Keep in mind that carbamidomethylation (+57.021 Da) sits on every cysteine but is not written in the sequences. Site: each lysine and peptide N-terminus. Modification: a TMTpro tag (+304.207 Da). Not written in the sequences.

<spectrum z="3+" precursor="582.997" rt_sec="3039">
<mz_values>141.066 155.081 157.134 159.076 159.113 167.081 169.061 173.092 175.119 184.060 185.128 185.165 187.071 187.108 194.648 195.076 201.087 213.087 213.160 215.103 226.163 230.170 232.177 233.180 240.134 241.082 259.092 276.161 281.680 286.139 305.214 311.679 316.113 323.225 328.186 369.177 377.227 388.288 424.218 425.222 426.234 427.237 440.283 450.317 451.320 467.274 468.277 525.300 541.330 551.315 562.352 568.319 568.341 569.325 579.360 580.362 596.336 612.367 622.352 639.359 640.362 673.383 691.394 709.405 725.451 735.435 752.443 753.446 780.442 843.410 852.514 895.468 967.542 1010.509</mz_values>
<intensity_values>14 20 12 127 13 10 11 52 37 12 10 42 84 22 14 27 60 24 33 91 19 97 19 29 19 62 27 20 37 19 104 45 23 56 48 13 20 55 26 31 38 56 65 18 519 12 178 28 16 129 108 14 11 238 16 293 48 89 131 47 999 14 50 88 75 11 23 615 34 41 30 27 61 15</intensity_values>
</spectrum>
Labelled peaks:
640.362 b3
753.446 b4
451.320 y1
580.362 y2
569.325 b2
468.277 b1
622.352 b3-H2O
551.315 b2-H2O
159.076 int DA-CO
562.352 y2-H2O
305.214 whole tag
215.103 int VD
612.367 a3
709.405 y3
187.071 int DA
725.451 a4
440.283 a1
241.082 int EE-H2O
967.542 b6
201.087 int AE
427.237 y9+++
173.092 int TA
691.394 y3-H2O
328.186 int LVD
185.165 int LV-CO
281.680 y2-H2O++
780.442 y4
213.160 int LV
852.514 b5
895.468 y5
259.092 int EE
316.113 int DAE
187.108 int VD-CO
155.081 int TA-H2O
226.163 y1++
286.139 int VDA
541.330 a2
157.134 int AL-CO
735.435 b4-H2O
185.128 int AL
Leading candidate: YTALVDAEEK - 0.99
Formula: C66[13C]14H129N13[15N]4O25; Monoisotopic mass: 1745.9697 Da; Explained intensity: 84%; Bond coverage: 9 of 9; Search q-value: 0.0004; Precursor neutral mass: 1745.969 Da

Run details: Sample from Rattus norvegicus. Experimental condition: material: whole brain. The proteins were cleaved with trypsin. Note that the data were acquired on Orbitrap Fusion with HCD fragmentation.